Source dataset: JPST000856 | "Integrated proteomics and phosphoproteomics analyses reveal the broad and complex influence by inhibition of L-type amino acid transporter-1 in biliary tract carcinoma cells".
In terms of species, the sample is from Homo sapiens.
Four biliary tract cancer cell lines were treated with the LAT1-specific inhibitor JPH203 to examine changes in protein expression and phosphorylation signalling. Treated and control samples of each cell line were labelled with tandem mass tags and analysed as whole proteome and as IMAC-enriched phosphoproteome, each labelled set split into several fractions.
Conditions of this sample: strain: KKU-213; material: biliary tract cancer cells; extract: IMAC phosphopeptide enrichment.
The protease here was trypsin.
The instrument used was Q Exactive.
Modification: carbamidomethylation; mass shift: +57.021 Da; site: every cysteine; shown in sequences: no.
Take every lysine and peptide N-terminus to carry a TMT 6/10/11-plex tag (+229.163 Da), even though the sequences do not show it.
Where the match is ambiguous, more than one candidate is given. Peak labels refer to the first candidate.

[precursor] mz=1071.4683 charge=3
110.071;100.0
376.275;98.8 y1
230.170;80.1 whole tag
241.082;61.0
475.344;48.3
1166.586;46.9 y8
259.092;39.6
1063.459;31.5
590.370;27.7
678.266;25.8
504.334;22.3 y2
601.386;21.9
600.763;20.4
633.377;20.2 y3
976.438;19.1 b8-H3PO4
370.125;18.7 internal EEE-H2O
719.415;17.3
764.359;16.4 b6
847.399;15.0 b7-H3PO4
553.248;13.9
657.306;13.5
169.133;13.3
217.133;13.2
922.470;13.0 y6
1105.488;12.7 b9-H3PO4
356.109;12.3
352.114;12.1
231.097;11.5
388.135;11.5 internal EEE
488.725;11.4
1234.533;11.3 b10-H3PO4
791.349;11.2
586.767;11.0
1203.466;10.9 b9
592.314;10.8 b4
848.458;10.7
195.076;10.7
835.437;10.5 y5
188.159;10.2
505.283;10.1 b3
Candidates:
1) SSTSGDT[Phospho]EEEEEEEVVPFSSDEQK, confident
Mods: phosphorylation on T7 | Calculated monoisotopic mass: 3211.3859 Da | Protein: Zinc finger protein 185 (ZNF185, O15231) | Residues: 152-175 | Protein's organism: Homo sapiens | Measured neutral mass: 3211.383 Da | Order taken from the database: S1-T3, G5-D6, T7-E9, E10-V16, P17-F18, S20-D21